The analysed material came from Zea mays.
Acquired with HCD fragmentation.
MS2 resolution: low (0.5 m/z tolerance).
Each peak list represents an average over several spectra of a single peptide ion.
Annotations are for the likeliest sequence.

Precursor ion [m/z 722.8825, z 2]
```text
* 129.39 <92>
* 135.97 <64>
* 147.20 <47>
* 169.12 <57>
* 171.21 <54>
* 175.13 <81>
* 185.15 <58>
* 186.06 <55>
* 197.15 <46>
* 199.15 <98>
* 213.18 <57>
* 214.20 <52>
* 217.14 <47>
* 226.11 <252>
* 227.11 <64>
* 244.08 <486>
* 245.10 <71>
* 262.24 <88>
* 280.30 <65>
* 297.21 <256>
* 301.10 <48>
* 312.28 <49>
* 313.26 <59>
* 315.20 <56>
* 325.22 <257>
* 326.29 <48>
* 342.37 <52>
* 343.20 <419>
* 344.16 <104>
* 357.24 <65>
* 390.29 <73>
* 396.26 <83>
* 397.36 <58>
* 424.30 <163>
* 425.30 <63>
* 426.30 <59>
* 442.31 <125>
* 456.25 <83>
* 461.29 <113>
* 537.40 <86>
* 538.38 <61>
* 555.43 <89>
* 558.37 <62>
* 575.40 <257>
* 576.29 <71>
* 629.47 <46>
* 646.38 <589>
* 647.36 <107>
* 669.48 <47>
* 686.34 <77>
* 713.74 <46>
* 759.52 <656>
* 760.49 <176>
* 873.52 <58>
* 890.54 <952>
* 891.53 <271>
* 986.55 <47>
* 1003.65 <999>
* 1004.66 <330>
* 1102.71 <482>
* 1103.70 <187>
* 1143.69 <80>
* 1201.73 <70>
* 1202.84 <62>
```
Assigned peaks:
mz,ion
175.13,y1 +R
262.24,y2 +S
390.29,y3 +Q
461.29,y4 +A
575.40,y5 +N
646.38,y6 +A
759.52,y7 +L
890.54,y8 +M
1003.65,y9 +L
1102.71,y10 +V
1201.73,y11 +V
244.08,b2 +EN
343.20,b3 +V
442.31,b4 +V
555.43,b5 +L
686.34,b6 +M
558.37,y5-NH3
629.47,y6-NH3
873.52,y8-NH3
986.55,y9-NH3
226.11,b2-H2O
325.22,b3-H2O
424.30,b4-H2O
537.40,b5-H2O
669.48,b6-NH3
315.20,a3
576.29,y5 isotope
647.36,y6 isotope
760.49,y7 isotope
891.53,y8 isotope
1004.66,y9 isotope
1103.70,y10 isotope
1202.84,y11 isotope
Likeliest peptide: ENVVLMLANAQSR, 99%
PTMs: none | Monoisotopic mass: 1443.7504 Da | Share of listed intensity explained: 79% | Bonds covered: 11 of 12